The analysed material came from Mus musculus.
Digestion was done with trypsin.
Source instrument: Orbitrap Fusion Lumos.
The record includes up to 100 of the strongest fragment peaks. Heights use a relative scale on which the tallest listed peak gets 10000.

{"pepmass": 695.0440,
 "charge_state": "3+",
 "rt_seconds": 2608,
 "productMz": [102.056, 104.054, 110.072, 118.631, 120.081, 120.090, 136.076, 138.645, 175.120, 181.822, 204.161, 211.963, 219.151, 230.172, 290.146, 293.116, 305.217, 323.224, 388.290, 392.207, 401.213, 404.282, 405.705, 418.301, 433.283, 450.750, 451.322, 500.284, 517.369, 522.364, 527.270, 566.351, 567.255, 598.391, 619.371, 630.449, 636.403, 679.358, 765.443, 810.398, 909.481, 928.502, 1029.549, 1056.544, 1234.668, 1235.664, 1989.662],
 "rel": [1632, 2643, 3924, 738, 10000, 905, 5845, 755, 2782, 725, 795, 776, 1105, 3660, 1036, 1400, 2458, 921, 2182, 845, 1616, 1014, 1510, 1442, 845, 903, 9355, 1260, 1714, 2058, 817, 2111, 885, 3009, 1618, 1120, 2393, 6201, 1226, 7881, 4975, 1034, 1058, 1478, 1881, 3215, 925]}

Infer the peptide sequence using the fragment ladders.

The precursor at m/z 695.0440 with charge 3+ has a neutral mass of 2082.110 Da.

y ladder, read from the C-terminal end, beginning with water plus a proton (19.018):
y1 451.322: +432.304 = K(+304.21)
y2 522.364: +71.042 = A
y3 636.403: +114.039 = N
y4 765.443: +129.040 = E
y5 928.502: +163.059 = Y
Whole peptide (MH+) minus the last y ion: 1154.62 = an unread stretch

For the b series, read from the N-terminus and start from a proton (1.007):
b? 679.358: +678.351 = an unread stretch
b? 810.398: +131.040 = M
b? 909.481: +99.083 = V
b? 1056.544: +147.063 = F

The complement of y 928.502 lies 99.08 from b 1056.544: V

These steps get as far as [gap 678.351]MVFVYENAK(+304.21), leaving the gaps open.

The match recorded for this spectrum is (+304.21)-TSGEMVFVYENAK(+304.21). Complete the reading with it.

The gap of 678.351 is (+304.21)-TSGE, calculated 678.351.
The whole peptide comes to 2082.095 Da, against 2082.110 measured.

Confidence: 0.99
Interpreted peaks:
immonium E 102.056
immonium M 104.054
immonium F 120.081
immonium Y 136.076
int(YE) 293.116
whole tag 305.217
y1 451.322
y2 522.364
y3-NH3 619.371
y3 636.403
b4 679.358
y4 765.443
b5 810.398
b6 909.481
y5 928.502
b7 1056.544